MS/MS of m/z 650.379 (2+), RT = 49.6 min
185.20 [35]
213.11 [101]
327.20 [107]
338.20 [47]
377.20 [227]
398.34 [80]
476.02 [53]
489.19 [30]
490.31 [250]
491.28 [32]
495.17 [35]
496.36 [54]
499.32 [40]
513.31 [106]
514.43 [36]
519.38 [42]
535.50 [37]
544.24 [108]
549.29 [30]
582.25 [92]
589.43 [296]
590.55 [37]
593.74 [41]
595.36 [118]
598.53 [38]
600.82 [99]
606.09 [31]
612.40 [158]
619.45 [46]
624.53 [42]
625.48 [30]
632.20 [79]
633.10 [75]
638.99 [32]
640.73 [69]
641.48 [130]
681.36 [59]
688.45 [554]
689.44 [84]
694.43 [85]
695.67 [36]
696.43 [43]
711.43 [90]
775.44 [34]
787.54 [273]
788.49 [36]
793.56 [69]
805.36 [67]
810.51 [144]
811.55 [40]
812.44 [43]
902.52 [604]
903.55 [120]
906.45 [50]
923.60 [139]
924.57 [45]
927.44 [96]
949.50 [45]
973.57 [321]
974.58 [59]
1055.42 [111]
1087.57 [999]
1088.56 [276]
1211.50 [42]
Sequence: VLNADVVVITEK, confident
Modifications: none
Explained intensity: 80%
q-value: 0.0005
Neutral mass: 1298.743 Da
Residues the ladder does not order: T10-K12
Peak identities: 185.20 (a2); 213.11 (b2); 327.20 (b3); 377.20 (y3); 398.34 (b4); 490.31 (y4); 491.28 (y4 isotope); 496.36 (b5-NH3); 513.31 (b5); 514.43 (b5 isotope); 544.24 (y10++); 589.43 (y5); 590.55 (y5 isotope); 595.36 (b6-NH3); 600.82 (y11++); 612.40 (b6); 641.48 (parent-H2O++); 688.45 (y6); 689.44 (y6 isotope); 694.43 (b7-NH3); 711.43 (b7); 787.54 (y7); 788.49 (y7 isotope); 793.56 (b8-NH3); 810.51 (b8); 811.55 (b8 isotope); 902.52 (y8); 903.55 (y8 isotope); 906.45 (b9-NH3); 923.60 (b9); 924.57 (b9 isotope); 973.57 (y9); 974.58 (y9 isotope); 1087.57 (y10); 1088.56 (y10 isotope)

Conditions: The digestion used trypsin. The peptide ions were fragmented by CID; the mass spectrometer was LTQ Orbitrap Velos. MS2 resolution: low (0.5 m/z tolerance).